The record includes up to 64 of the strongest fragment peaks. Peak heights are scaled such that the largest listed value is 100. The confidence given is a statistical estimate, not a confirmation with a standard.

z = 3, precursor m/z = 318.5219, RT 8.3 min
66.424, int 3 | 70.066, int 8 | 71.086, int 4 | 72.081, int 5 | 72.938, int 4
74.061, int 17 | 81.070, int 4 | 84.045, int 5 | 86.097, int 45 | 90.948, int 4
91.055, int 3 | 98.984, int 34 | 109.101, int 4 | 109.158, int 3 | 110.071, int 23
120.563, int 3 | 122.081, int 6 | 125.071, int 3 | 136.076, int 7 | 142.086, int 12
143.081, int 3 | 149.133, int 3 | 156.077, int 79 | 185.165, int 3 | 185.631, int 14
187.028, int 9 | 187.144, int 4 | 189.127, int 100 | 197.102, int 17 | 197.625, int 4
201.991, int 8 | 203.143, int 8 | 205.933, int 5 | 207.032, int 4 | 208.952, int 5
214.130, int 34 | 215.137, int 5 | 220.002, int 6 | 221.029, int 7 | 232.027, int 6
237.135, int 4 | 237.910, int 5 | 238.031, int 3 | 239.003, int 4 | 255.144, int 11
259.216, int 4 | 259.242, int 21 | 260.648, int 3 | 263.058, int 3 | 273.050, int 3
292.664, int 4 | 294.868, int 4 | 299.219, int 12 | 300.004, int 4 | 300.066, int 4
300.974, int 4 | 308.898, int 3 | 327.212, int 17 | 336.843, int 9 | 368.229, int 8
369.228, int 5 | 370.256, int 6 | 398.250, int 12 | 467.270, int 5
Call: GRLASTLVH - firm
Chemical formula: C41H72N14O12
Precursor mass error: -1.6 ppm
Intensity explained: 43%
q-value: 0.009
Protein: Clathrin heavy chain 1 (CLTC, Q00610)
Organism: Homo sapiens
Precursor neutral mass: 952.544 Da
Order not fixed by the main ion series: G1-R2, S5-T6
Assigned peaks: 72.08 imm(V), 74.06 imm(T), 86.10 imm(L/I), 110.07 imm(H), 156.08 y1, 197.10 b2-NH3, 214.13 b2, 237.14 y2-H2O, 255.14 y2, 299.22 a3, 327.21 b3, 368.23 y3, 370.26 a4, 398.25 b4, 467.27 b5-H2O

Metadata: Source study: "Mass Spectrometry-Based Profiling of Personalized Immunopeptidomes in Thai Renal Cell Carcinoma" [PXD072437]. Sampled organism(s): Homo sapiens. Tissue pulverised and lysed; HLA class I complexes immunopurified with W6/32 antibody on Protein G; peptides eluted in 10% acetic acid; offline RP-HPLC into 11 pooled fractions; nano LC-MS/MS on Q Exactive, label-free. Conditions of this sample: material: kidney tumour tissue; clinical group: renal cell carcinoma; extract: HLA class I immunopeptides (W6/32 immunoprecipitation); fraction: 1. Was there a digestion step? No, the peptides were measured without protease treatment. The instrument used was Q Exactive HF.